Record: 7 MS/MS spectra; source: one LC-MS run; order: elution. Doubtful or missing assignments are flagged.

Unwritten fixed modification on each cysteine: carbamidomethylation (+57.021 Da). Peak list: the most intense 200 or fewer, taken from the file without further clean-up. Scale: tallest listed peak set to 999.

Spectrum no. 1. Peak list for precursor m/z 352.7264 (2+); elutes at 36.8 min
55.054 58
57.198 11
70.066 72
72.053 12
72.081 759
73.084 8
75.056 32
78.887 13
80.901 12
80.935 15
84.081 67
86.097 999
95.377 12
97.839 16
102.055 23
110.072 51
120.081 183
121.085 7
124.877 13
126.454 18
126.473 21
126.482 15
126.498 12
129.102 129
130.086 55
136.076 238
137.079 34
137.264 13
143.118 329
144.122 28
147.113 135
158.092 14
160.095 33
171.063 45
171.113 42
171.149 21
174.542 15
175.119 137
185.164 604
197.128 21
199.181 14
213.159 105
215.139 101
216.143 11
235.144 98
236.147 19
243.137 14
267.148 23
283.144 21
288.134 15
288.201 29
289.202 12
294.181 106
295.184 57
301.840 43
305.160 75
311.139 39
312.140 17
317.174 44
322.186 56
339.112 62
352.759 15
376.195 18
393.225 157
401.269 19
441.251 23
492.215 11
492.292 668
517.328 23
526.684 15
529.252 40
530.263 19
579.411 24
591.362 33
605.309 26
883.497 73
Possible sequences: unidentified

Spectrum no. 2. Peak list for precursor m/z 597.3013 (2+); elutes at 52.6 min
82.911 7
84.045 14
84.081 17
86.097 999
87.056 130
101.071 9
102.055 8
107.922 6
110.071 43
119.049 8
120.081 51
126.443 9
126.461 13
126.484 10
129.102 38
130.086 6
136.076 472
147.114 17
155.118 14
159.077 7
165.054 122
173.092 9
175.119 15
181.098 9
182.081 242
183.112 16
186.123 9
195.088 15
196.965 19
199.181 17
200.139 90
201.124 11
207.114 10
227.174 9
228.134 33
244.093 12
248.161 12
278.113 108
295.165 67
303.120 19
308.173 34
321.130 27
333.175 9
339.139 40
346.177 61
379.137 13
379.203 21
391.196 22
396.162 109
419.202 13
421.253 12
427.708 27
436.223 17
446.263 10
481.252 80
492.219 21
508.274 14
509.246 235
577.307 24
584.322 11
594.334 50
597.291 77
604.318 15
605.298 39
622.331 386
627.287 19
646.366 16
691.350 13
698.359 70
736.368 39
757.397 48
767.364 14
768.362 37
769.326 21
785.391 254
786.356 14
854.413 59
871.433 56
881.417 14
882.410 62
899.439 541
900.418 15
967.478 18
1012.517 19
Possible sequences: unidentified

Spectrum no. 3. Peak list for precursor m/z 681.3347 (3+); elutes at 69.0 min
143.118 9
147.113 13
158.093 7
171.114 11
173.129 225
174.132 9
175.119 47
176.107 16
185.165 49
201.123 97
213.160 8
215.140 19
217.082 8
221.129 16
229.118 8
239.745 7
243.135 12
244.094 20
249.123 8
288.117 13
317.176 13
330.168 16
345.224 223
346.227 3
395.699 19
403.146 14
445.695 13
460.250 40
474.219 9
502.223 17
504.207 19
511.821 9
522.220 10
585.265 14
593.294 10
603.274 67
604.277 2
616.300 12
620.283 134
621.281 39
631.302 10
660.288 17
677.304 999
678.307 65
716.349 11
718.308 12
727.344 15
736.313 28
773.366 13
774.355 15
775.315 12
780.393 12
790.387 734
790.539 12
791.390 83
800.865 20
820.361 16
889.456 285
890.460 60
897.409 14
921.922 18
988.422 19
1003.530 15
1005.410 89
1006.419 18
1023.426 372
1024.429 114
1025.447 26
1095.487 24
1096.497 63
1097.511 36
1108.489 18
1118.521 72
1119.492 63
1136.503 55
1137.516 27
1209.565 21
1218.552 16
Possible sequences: unidentified

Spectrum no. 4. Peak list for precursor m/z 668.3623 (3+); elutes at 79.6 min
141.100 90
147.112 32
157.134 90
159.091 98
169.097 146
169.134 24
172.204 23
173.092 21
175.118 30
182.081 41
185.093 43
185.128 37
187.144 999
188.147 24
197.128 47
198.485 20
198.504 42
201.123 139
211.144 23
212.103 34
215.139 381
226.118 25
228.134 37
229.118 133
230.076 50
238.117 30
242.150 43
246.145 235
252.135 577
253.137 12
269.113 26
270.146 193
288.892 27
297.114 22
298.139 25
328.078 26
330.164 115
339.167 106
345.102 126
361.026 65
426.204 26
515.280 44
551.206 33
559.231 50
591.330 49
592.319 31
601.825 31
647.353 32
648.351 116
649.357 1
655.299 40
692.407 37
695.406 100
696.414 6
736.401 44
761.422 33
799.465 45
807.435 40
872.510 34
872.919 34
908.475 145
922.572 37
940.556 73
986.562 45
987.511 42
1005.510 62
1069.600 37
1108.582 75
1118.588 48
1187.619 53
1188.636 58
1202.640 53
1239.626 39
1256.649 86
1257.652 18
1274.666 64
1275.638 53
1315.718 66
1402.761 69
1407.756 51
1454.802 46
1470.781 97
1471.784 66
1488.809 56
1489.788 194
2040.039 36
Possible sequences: not identified

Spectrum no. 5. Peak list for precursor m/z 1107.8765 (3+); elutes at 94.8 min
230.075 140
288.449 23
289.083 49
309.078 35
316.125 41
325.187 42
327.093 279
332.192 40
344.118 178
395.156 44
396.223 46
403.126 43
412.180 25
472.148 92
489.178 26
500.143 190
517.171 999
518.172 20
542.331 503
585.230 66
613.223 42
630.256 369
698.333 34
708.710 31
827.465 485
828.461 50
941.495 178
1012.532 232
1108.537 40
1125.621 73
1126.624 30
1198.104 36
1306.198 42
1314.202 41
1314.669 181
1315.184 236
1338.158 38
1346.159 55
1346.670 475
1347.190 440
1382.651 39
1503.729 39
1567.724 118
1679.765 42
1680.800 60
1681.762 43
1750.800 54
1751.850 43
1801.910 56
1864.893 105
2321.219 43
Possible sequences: not identified

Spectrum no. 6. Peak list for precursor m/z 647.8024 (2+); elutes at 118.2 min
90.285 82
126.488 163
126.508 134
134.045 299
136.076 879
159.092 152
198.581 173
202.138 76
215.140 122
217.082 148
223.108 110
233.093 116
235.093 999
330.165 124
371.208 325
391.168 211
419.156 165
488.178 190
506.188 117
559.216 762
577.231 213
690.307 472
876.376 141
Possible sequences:
1. DTTKVKEEESE | toss-up
Annotation: y2 235.093 | b2 217.082

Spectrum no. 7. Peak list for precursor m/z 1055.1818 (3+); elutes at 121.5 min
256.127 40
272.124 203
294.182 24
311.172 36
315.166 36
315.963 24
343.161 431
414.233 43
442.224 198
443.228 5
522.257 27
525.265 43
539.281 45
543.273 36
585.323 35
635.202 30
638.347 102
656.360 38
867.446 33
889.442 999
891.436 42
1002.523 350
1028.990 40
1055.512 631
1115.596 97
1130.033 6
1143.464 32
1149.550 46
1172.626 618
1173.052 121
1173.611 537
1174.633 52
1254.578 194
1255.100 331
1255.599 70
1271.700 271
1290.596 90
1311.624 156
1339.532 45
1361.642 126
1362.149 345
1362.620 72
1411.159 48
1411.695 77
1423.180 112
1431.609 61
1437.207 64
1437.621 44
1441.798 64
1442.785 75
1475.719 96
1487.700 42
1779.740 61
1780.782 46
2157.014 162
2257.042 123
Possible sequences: unassigned

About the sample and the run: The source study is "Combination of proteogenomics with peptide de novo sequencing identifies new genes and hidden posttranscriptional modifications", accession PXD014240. Organism: Sordaria macrospora. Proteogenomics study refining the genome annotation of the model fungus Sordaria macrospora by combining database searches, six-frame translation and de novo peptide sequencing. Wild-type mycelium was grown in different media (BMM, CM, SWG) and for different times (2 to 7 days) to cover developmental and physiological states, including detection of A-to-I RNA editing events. Experimental condition: strain: R19027 (wild type); genotype: wild type; genome: PRJNA391581; material: mycelium; time: 7 days; medium: BMM liquid medium; method: trypsin digestion, pH 8. The peptides come from proteins digested with trypsin.